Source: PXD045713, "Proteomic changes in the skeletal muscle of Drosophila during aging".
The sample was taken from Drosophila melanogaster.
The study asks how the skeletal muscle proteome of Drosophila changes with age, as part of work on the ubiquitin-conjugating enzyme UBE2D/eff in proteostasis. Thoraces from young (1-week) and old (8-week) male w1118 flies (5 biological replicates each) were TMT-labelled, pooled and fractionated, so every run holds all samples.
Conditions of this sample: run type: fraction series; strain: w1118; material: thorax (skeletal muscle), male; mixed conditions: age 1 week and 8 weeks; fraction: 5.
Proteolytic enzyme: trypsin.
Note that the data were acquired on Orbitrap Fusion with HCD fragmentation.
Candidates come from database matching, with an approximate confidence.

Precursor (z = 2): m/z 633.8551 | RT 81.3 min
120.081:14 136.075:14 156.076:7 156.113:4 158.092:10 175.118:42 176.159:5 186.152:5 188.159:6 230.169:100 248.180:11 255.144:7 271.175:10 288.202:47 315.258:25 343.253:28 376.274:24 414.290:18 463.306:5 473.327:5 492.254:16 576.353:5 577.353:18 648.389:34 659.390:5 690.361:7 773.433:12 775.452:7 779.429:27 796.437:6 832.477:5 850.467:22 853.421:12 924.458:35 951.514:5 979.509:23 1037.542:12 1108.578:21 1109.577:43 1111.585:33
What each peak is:
- 230.169: cleaved tag
- 288.202: y2
- 175.118: y1
- 924.458: y8
- 648.389: b4
- 343.253: b1
- 779.429: b5
- 315.258: a1
- 979.509: b7
- 850.467: b6
- 577.353: b3
- 414.290: b2
- 136.075: Y immonium
- 853.421: y7
- 271.175: y2-NH3
- 158.092: y1-NH3
- 690.361: y6
- 951.514: a7
What it could be:
#1 [TMT6plex]-IAYAMAELR (0.99)
Mods: a TMT 6/10/11-plex tag on the N-terminus | Formula: C54[13C]4H96N13[15N]O15S | Share of listed intensity explained: 65% | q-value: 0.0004 | Taxon: Drosophila melanogaster | Measured neutral mass: 1265.696 Da | Order taken from the database: none